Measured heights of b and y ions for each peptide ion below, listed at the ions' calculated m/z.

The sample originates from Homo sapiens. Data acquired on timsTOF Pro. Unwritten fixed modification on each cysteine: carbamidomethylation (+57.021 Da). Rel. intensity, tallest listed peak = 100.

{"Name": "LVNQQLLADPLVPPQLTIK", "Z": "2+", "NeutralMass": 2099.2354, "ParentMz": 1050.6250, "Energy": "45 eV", "peakList": [[361.24, 27, "y3"], [583.32, 32, "b5"], [696.40, 26, "b6"], [699.44, 23, "y6"], [796.49, 100, "y7"], [809.49, 20, "b7"], [880.53, 18, "b8"], [895.56, 27, "y8"], [995.55, 14, "b9"], [1105.70, 19, "y10"], [1205.69, 14, "b11"], [1220.72, 19, "y11"], [1291.76, 21, "y12"], [1304.76, 15, "b12"], [1404.85, 3, "y13"], [1645.99, 12, "y15"]]}

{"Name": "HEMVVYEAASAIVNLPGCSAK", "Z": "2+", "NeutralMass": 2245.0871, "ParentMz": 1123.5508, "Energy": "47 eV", "peakList": [[267.11, 100, "b2"], [497.22, 49, "b4"], [596.29, 61, "b5"], [619.29, 74, "y6"], [732.37, 65, "y7"], [759.35, 21, "b6"], [846.41, 46, "y8"], [888.39, 25, "b7"], [945.48, 64, "y9"], [959.43, 55, "b8"], [1030.47, 6, "b9"], [1058.57, 53, "y10"], [1117.50, 32, "b10"], [1129.60, 12, "y11"], [1188.54, 37, "b11"], [1216.64, 79, "y12"], [1301.62, 51, "b12"], [1358.71, 19, "y14"], [1400.69, 6, "b13"]]}

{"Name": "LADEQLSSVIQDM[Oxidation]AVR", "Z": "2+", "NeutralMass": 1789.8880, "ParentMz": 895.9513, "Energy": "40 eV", "peakList": [[345.22, 51, "y3"], [429.20, 42, "b4"], [557.26, 100, "b5"], [607.29, 61, "y5"], [670.34, 35, "b6"], [735.35, 38, "y6"], [757.37, 51, "b7"], [844.40, 55, "b8"], [848.43, 41, "y7"], [943.47, 9, "b9"], [947.50, 38, "y8"], [1034.53, 25, "y9"], [1056.56, 23, "b10"], [1121.56, 43, "y10"], [1234.65, 13, "y11"], [1299.64, 29, "b12"]]}

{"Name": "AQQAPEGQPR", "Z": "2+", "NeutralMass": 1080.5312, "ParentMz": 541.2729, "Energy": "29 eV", "peakList": [[328.16, 54, "b3"], [586.29, 53, "y5"], [683.35, 100, "y6"], [754.38, 31, "y7"], [810.37, 71, "b8"], [882.44, 44, "y8"]]}